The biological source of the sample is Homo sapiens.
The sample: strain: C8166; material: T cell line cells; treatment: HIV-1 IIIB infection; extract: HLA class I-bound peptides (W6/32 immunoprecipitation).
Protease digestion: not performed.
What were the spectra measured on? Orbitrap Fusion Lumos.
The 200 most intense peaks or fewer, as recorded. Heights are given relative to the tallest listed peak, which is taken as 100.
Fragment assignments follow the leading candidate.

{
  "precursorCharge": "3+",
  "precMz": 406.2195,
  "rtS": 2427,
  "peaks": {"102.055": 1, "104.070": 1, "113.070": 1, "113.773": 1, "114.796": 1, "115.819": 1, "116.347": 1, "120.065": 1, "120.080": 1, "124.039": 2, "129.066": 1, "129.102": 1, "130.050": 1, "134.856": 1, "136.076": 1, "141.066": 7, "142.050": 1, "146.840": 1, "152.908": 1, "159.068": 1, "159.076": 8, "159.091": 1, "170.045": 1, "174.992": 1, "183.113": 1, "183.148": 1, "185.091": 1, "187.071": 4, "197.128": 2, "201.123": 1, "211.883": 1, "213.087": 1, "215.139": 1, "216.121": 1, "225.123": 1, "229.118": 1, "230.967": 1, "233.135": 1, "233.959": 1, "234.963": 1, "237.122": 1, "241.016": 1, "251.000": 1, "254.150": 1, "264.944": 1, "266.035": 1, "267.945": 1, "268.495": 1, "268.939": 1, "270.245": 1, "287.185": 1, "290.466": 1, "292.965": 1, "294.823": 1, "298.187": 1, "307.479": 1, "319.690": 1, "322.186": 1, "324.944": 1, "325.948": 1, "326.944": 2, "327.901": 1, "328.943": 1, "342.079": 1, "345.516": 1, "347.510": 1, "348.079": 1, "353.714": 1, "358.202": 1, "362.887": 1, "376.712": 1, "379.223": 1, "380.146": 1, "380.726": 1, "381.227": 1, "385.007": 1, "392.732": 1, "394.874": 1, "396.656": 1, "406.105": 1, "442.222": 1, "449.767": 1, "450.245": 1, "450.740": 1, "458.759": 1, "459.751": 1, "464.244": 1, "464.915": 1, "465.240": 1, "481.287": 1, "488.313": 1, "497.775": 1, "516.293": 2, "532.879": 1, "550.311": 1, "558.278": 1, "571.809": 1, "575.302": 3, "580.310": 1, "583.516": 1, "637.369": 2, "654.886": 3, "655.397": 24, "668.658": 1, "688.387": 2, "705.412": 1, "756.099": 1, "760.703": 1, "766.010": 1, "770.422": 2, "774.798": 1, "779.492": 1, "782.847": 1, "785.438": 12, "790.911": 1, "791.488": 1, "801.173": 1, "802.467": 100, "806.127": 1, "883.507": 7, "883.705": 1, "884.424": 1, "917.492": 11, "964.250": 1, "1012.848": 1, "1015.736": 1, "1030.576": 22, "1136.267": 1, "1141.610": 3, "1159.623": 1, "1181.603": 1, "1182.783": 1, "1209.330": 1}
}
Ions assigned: 102.06: immonium E; 120.08: immonium F; 159.08: a(2)+; 185.09: internal DP-CO; 187.07: b(2)+; 201.12: internal ID-CO; 213.09: internal DP; 229.12: internal ID; 322.19: y(2)+; 450.25: y(7)-H2O++; 450.74: y(7)-NH3++; 481.29: internal PLNR; 575.30: y(4)-NH3+; 580.31: y(9)++; 688.39: y(5)-NH3+; 705.41: y(5)+; 785.44: y(6)-NH3+; 802.47: y(6)+; 917.49: y(7)+; 1030.58: y(8)+; 1141.61: y(9)-H2O+; 1159.62: y(9)+
Leading candidate: GEIDPLNRRF (90%)
Calculated mass: 1215.6360 Da | Share of listed intensity explained: 67% | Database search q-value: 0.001 | Observed mass: 1215.637 Da